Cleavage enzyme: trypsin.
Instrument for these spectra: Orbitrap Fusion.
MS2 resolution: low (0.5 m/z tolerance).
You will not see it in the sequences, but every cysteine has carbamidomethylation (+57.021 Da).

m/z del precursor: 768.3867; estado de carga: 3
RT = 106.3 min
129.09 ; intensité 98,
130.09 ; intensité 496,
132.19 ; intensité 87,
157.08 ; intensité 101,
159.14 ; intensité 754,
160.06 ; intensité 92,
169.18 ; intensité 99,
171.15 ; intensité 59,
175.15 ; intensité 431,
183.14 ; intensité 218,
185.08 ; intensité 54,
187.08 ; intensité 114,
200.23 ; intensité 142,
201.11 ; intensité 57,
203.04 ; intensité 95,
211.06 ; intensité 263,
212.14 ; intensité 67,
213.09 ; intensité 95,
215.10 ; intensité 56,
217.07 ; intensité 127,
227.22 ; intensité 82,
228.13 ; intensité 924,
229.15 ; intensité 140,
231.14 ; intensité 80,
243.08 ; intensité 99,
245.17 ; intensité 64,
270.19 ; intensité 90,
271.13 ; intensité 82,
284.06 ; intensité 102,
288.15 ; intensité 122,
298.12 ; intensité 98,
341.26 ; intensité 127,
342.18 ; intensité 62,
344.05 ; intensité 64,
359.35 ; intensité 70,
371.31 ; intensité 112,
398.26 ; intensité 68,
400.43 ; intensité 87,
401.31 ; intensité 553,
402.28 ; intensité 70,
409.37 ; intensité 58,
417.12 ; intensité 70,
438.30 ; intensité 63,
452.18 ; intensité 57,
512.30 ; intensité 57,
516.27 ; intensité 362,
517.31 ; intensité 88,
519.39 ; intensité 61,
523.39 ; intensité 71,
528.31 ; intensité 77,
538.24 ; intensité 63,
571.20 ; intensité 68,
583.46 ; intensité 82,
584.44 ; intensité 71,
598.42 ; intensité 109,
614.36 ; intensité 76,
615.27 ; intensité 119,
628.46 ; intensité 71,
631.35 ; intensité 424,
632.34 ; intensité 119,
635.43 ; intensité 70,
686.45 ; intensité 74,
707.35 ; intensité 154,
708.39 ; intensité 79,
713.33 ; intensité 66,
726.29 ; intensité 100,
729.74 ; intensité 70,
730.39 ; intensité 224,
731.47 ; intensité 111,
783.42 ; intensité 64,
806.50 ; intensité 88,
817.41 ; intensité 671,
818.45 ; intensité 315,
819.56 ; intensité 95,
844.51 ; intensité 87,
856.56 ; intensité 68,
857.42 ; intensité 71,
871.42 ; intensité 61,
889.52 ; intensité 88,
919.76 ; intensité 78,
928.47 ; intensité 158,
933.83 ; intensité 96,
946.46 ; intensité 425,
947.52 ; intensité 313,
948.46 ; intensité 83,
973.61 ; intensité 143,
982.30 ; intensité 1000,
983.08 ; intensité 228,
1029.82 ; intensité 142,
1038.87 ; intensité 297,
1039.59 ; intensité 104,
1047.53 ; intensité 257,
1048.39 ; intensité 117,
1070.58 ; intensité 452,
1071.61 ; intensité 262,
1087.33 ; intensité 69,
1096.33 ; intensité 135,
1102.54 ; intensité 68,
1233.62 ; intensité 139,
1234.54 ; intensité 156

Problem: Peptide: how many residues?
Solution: Peptide length = 18 residues.

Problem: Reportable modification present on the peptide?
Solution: No.

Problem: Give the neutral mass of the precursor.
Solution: The expression (m/z − 1.00728) × 3 evaluates to 2302.138 Da.

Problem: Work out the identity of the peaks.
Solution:
982.30	y15++
228.13	b2
159.14	imm. W
817.41	y6
401.31	y3
1070.58	b9
175.15	y1
946.46	y7
631.35	y5
516.27	y4
818.45	y6 M+1
947.52	y7 M+1
1038.87	y16++
1071.61	b9 M+1
1047.53	y8
928.47	y7-H2O
200.23	a2
1233.62	y9
341.26	b3
288.15	y2
632.34	y5 M+1
1048.39	y8 M+1
371.31	b6++
157.08	y1-H2O
270.19	y2-H2O
517.31	y4 M+1
614.36	y5-NH3
402.28	y3 M+1
856.56	b7
438.30	b4
409.37	y6++

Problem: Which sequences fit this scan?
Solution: LNLPFRDVDWTEWDDLLR (0.99)